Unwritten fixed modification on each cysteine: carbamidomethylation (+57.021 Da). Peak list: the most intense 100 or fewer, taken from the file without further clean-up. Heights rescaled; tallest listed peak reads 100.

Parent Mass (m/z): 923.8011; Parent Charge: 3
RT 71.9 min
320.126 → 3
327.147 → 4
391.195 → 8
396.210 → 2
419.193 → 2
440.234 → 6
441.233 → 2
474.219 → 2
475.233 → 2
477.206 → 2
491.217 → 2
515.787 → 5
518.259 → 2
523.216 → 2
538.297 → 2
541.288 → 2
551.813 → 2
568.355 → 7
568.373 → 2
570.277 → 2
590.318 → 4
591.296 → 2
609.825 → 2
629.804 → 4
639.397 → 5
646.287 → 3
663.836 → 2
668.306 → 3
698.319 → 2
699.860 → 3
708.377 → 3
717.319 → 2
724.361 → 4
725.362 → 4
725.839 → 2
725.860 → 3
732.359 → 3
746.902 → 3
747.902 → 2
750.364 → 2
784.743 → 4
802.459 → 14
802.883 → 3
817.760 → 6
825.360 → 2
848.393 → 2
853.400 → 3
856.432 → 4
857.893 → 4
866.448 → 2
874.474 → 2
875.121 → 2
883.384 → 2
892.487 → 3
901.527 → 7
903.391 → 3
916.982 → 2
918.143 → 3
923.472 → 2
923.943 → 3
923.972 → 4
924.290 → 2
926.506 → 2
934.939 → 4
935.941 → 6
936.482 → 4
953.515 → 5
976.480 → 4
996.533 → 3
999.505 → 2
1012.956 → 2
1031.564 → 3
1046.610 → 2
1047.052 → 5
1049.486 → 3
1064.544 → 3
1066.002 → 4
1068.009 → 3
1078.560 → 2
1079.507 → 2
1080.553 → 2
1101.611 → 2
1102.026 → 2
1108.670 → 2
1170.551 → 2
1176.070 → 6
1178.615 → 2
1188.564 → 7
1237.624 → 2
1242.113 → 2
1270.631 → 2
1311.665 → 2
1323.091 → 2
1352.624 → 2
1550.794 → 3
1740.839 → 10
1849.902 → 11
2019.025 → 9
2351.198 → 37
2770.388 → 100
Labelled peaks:
y5 568.355
y6 +A 639.397
y7 +Y 802.459
y8 +V 901.527
y9^2+ +E 515.787
y10 +A 1101.611
y13^2+ +QAD 708.377
y21 2351.198
y24^2+ +GDV 1311.665
b3 +FGD 320.126
b4 +V 419.193
b10 1170.551
b17^2+ 934.939
b19^2+ +VY 1066.002
y12-17 1270.631
y13-17^2+ 699.860
a4 391.195
prec-17^3+ 918.143
Candidate sequences: {"FGDVPYTDKFLAQADAEVYAPAKPR": "high, 90%"}
Mods: none; Molecular formula: C128H189N31O38; Precursor error: +0.2 ppm; Share of listed intensity explained: 24%; Backbone bonds with an ion: 11 of 24; Protein: Starch-binding associating with outer membrane (SAMN05444388_102377, A0A1M5J402); Location: 157-181; Species: Flavobacterium johnsoniae

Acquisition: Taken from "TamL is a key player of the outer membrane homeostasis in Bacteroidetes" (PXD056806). Derived from Flavobacterium johnsoniae. Conditions of this sample: medium: CYE medium. The peptides result from digestion with trypsin. Source instrument: timsTOF Pro.